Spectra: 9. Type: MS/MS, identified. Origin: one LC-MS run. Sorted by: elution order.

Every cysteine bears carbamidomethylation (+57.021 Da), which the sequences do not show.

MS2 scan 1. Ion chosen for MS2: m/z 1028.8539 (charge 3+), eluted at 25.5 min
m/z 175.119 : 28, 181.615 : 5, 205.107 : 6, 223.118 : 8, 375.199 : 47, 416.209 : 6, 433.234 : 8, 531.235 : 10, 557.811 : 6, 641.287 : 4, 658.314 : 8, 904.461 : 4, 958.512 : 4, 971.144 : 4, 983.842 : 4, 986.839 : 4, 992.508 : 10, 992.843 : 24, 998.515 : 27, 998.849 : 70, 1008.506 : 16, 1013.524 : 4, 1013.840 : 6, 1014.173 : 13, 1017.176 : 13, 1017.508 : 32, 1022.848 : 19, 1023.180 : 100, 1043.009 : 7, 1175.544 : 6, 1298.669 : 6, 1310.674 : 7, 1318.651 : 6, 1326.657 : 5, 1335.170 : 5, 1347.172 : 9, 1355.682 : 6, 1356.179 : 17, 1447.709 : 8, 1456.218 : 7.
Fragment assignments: 175.119 y1; 375.199 y3; 658.314 y6; 1175.544 y10; 1043.009 y18 2+; 1335.170 y23 2+; 416.209 b3; 531.235 b4; 1355.682 b23 2+; 641.287 y6-NH3; 1326.657 y23-NH3 2+; 1347.172 b23-NH3 2+; 1022.848 parent-H2O 3+; 1023.180 parent-NH3 3+; 1356.179 b23 2+ iso1
Proposed peptide: VCRDVITRRSLGYAYVNFQQPADAER [0.90]
PTMs: only the fixed ones
Mass error: +1.3 ppm
Bond coverage: 7 of 25
Residues whose order the peaks leave open: V1-R3, V5-R8, R9-V16, N17-Q20, P21-D23, A24-E25

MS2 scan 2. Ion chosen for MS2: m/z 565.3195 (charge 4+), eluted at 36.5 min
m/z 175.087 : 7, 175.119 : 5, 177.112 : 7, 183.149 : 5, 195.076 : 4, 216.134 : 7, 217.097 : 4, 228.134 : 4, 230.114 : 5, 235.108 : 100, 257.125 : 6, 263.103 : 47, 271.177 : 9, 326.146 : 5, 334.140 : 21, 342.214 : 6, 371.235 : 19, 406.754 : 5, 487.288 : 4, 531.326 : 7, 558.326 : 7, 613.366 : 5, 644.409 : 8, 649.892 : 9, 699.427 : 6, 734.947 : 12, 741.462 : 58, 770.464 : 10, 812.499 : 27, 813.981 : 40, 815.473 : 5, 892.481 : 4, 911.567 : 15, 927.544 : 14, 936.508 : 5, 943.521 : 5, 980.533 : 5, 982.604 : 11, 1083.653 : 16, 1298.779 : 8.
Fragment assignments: 531.326 y4; 644.409 y5; 741.462 y6; 371.235 y6 2+; 812.499 y7; 406.754 y7 2+; 911.567 y8; 982.604 y9; 1083.653 y10; 1298.779 y12; 649.892 y12 2+; 699.427 y13 2+; 734.947 y14 2+; 770.464 y15 2+; 813.981 y16 2+; 927.544 y19 2+; 263.103 b2; 334.140 b3; 235.108 a2; 216.134 internal SK; 228.134 internal GGI; 230.114 internal SAA; 257.125 internal AAGG
Proposed peptide: DFAAGGISAAVSKTAVAPIERVK [0.99]
PTMs: none
Mass error: +2.6 ppm
Bond coverage: 15 of 22
Residues whose order the peaks leave open: D1-F2, G5-I7, S12-K13, E20-K23

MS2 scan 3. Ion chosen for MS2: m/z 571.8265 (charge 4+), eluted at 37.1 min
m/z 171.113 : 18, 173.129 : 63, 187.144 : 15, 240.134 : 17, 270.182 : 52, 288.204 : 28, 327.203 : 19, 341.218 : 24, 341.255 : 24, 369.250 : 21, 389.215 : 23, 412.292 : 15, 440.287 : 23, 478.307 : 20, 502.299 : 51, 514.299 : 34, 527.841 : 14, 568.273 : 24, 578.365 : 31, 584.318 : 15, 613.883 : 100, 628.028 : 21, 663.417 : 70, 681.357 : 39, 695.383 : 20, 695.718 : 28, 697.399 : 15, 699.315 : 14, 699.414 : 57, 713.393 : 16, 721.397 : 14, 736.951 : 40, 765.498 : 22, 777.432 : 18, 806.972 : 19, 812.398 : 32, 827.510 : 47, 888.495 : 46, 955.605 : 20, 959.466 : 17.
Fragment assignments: 288.204 y2; 514.299 y4; 699.414 y6; 827.510 y7; 955.605 y8; 478.307 y8 2+; 527.841 y9 2+; 578.365 y10 2+; 613.883 y11 2+; 663.417 y12 2+; 736.951 y13 2+; 888.495 y16 2+; 681.357 b8; 812.398 b9; 959.466 b10; 171.113 internal VA; 240.134 internal PAA
Proposed peptide: LPAAGVGDMFVATVKKGKPELR [0.99]
PTMs: none
Mass error: -0.2 ppm
Bond coverage: 12 of 21
Residues whose order the peaks leave open: L1-V6, G7-D8, G17-K18, P19-E20, L21-R22

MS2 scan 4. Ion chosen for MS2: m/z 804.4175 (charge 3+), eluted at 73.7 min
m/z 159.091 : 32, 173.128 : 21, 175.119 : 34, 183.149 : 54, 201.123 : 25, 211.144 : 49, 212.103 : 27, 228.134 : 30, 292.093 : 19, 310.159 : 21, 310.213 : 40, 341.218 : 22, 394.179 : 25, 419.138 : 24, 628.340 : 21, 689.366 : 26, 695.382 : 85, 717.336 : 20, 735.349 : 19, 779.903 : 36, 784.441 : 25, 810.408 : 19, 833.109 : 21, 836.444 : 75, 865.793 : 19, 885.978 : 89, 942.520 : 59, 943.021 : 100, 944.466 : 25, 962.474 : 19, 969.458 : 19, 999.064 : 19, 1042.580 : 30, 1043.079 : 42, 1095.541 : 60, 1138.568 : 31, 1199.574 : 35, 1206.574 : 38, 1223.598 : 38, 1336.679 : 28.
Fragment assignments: 695.382 y6; 810.408 y7; 1095.541 y10; 1223.598 y11; 1336.679 y12; 735.349 b6; 962.474 b8; 1206.574 y11-NH3; 419.138 b3-NH3; 717.336 b6-H2O; 944.466 b8-H2O; 341.218 internal ILN
Proposed peptide: QCFVSILNIIQGEVDPSQVHK [0.90]
PTMs: only the fixed ones
Mass error: -0.3 ppm
Bond coverage: 7 of 20
Residues whose order the peaks leave open: Q1-I6, L7-N8, G12-V14, P16-K21

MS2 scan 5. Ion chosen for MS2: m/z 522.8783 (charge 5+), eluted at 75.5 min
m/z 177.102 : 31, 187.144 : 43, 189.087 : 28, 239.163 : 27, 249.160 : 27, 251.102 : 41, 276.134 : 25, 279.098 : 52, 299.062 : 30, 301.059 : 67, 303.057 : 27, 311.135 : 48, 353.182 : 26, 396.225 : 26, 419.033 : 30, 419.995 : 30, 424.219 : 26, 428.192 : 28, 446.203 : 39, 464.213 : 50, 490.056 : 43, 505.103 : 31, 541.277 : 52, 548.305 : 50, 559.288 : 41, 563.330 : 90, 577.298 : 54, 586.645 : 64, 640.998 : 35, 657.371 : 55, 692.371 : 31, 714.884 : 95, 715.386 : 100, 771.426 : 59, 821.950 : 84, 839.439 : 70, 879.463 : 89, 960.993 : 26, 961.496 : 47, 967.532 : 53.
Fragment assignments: 563.330 y4; 692.371 y5; 839.439 y6; 967.532 y7; 657.371 y10 2+; 714.884 y11 2+; 771.426 y12 2+; 821.950 y13 2+; 548.305 y13 3+; 879.463 y14 2+; 586.645 y14 3+; 960.993 y15 2+; 640.998 y15 3+; 189.087 b2; 464.213 b5; 577.298 b6; 446.203 b5-H2O; 559.288 b6-H2O; 251.102 internal YD-CO; 276.134 internal GFA; 279.098 internal YD; 715.386 y11 2+ iso1; 961.496 y15 2+ iso1
Proposed peptide: STGFALIYDTLDFAKKFEPKYR [0.99]
PTMs: none
Mass error: +0.8 ppm
Bond coverage: 13 of 21
Residues whose order the peaks leave open: S1-T2, G3-A5, F13-K15, P19-R22

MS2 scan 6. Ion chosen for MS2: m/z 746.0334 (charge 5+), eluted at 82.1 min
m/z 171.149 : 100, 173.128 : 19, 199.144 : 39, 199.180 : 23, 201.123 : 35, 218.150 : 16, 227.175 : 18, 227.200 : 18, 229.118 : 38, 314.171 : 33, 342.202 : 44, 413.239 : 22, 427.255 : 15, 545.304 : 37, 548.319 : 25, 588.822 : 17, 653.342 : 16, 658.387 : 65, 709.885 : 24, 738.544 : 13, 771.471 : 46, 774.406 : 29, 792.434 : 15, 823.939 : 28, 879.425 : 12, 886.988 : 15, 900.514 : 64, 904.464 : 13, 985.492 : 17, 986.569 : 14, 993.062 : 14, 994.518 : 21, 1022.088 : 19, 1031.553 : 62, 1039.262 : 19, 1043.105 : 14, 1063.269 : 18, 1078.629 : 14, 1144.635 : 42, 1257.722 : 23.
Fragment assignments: 218.150 y2; 545.304 y5; 658.387 y6; 771.471 y7; 900.514 y8; 1031.553 y9; 1144.635 y10; 1257.722 y11; 548.319 y15 3+; 1039.262 y31 3+; 199.144 b2; 314.171 b3; 427.255 b4; 993.062 b21 2+; 201.123 y2-NH3; 171.149 a2; 199.180 internal LL-CO; 227.175 internal LL; 229.118 internal DL; 342.202 internal DLL; 413.239 internal DLLA
Proposed peptide: VVDLLAPYAKGGKIGLFGGAGVGKTVLIMELINNVAK [0.90]
PTMs: none
Mass error: -0.3 ppm
Bond coverage: 14 of 36
Residues whose order the peaks leave open: L5-A6, P7-G21, G23-V26, N33-V35, A36-K37

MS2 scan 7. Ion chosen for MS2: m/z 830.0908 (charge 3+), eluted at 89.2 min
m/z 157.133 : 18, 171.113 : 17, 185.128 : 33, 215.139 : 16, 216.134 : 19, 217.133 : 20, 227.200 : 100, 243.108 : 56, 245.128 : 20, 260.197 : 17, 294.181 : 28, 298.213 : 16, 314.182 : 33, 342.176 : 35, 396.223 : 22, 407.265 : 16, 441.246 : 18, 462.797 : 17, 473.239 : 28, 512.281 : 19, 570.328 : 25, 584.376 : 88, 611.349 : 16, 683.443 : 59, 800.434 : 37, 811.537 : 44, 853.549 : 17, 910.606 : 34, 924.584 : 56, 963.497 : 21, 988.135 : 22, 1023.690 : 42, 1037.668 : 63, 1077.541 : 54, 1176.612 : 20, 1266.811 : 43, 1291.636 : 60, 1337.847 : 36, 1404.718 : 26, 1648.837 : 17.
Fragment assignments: 294.181 y2; 407.265 y3; 570.328 y4; 800.434 y6; 963.497 y7; 1077.541 y8; 1176.612 y9; 1291.636 y10; 1404.718 y11; 1648.837 y13; 243.108 b3; 342.176 b4; 441.246 b5; 512.281 b6; 611.349 b7; 314.182 a4; 473.239 internal DPFI
Proposed peptide: GANVVAVNDPFIDVNYMVYLFK [0.99]
PTMs: none
Mass error: -0.1 ppm
Bond coverage: 15 of 21
Residues whose order the peaks leave open: G1-N3, N8-D9, P10-F11, M17-V18, F21-K22
Probably mixed in: ALLSKGLGLAIIAGSVLVKVPQVLK (3+), giving 185.128 b2; 260.197 y2; 298.213 b3; 584.376 y5; 683.443 b7; 811.537 y7; 853.549 b9; 910.606 y8; 924.584 b10; 1023.690 y9; 1037.668 b11; 1266.811 y12; 1337.847 y13

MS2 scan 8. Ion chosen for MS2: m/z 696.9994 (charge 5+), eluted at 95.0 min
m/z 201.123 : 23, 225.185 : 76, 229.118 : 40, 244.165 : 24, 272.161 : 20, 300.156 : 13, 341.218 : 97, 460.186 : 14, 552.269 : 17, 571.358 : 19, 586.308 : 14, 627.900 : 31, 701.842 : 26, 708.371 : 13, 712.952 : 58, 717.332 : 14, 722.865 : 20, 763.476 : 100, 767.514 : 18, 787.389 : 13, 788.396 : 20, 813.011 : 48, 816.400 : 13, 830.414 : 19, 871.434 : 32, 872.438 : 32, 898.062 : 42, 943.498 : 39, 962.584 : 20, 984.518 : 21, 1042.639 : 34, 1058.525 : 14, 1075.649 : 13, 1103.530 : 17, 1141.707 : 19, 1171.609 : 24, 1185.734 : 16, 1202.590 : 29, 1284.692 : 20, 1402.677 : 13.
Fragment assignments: 244.165 y2; 341.218 y3; 767.514 y7; 1042.639 y9; 1141.707 y10; 571.358 y10 2+; 627.900 y11 2+; 712.952 y13 2+; 763.476 y14 2+; 813.011 y15 2+; 898.062 y17 2+; 962.584 y18 2+; 229.118 b2; 943.498 b8; 1058.525 b9; 1171.609 b10; 586.308 b10 2+; 1284.692 b11; 722.865 b12 2+; 872.438 b15 2+; 201.123 a2; 272.161 internal TGL; 300.156 internal LEG; 460.186 internal CLEG; 717.332 internal PANRYD
Proposed peptide: IDIPANRYDLLCLEGLVTGLLVFQGKLKPPK [0.99]
PTMs: only the fixed ones
Mass error: +0.8 ppm
Bond coverage: 18 of 30
Residues whose order the peaks leave open: I1-D2, I3-Y8, G19-L20, F23-Q24, G25-K28, P30-K31

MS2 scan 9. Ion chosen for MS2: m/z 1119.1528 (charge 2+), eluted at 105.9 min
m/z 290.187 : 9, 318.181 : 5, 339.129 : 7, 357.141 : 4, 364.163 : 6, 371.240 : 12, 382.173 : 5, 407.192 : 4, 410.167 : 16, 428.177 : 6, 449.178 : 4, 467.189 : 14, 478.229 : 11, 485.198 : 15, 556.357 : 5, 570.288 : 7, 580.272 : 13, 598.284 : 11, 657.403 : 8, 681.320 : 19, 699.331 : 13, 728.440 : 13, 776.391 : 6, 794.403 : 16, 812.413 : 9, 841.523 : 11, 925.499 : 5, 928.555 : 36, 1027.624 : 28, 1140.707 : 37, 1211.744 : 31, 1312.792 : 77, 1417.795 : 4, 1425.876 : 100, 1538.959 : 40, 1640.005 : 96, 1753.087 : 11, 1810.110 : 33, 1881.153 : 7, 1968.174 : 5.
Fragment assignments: 371.240 y3; 556.357 y5; 657.403 y6; 728.440 y7; 841.523 y8; 928.555 y9; 1027.624 y10; 1140.707 y11; 1211.744 y12; 1312.792 y13; 1425.876 y14; 1538.959 y15; 1640.005 y16; 1753.087 y17; 1810.110 y18; 1881.153 y19; 1968.174 y20; 357.141 b4; 428.177 b5; 485.198 b6; 598.284 b7; 699.331 b8; 812.413 b9; 925.499 b10; 339.129 b4-H2O; 410.167 b5-H2O; 467.189 b6-H2O; 580.272 b7-H2O; 681.320 b8-H2O; 794.403 b9-H2O; 570.288 a7
Proposed peptide: DGPSAGITIITALVSLATGKPVR [0.90]
PTMs: none
Mass error: +5.3 ppm
Bond coverage: 17 of 22
Residues whose order the peaks leave open: D1-P3, G19-K20, P21-R23

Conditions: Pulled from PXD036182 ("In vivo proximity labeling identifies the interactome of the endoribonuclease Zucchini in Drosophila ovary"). Organism of origin: Drosophila melanogaster. Proteolysis: trypsin. Mass spectrometer Orbitrap Eclipse, fragmentation HCD.